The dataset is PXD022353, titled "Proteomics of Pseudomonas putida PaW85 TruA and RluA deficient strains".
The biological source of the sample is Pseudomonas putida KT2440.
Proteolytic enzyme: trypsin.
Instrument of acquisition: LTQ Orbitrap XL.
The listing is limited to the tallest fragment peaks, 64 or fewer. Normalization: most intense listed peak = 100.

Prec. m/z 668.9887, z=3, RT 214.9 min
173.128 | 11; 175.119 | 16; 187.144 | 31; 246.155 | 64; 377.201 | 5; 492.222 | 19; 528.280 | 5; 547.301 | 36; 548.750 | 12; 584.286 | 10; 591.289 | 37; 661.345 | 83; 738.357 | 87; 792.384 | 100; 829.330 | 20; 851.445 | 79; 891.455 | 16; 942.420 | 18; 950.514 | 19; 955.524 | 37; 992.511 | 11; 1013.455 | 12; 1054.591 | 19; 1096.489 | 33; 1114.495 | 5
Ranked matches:
1) VTGDHMGMLATVMNGLAMR: 99%
Share of listed intensity explained: 51%
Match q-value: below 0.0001
Taxon: Pseudomonas putida
Observed mass: 2003.944 Da
Order not shown by the fragments: V1-M8, G15-L16, A17-M18
Peak annotations: 175.119 [y1]; 377.201 [y3]; 547.301 [y5]; 661.345 [y6]; 792.384 [y7]; 891.455 [y8]; 992.511 [y9]; 829.330 [b8]; 942.420 [b9]; 1013.455 [b10]; 1114.495 [b11]; 492.222 [b5-H2O]; 1096.489 [b11-H2O]; 548.750 [b11-H2O++]; 173.128 [a2]